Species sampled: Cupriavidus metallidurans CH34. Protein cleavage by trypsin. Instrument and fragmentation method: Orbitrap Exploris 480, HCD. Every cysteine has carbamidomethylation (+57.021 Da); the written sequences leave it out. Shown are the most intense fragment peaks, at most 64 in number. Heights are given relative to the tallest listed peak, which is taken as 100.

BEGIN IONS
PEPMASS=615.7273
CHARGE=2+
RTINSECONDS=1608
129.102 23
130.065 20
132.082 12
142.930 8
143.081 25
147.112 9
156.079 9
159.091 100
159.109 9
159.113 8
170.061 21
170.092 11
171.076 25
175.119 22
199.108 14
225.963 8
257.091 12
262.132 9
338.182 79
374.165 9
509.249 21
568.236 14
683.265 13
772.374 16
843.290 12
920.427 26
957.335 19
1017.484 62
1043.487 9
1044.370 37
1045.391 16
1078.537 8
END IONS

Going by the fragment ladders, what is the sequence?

The precursor ion (m/z 615.7273, charge 2+) has a neutral mass of 1229.440 Da.

We read the y series from the C-terminus, starting from water plus a proton (19.018):
y1 175.119: +156.101 = R
y2 338.182: +163.063 = Y
y4 568.236: +230.054 = possibly D + D
y5 683.265: +115.029 = D
y6 843.290: +160.025 = C(+57.02)
y7 957.335: +114.045 = N
y8 1044.370: +87.035 = S
Intact peptide (MH+) less the final y ion: 186.08 = W

What the steps support is WSNCD{230.054}YR; they leave the rest open.

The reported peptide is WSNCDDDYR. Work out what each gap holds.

- DD: calculated 230.054, observed 230.054
Its calculated mass is 1229.441 Da, and the precursor gives 1229.440.

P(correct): 0.99
Assignments: 175.12 -> y1 | 338.18 -> y2 | 568.24 -> y4 | 683.27 -> y5 | 843.29 -> y6 | 957.34 -> y7 | 1044.37 -> y8 | 159.09 -> imm W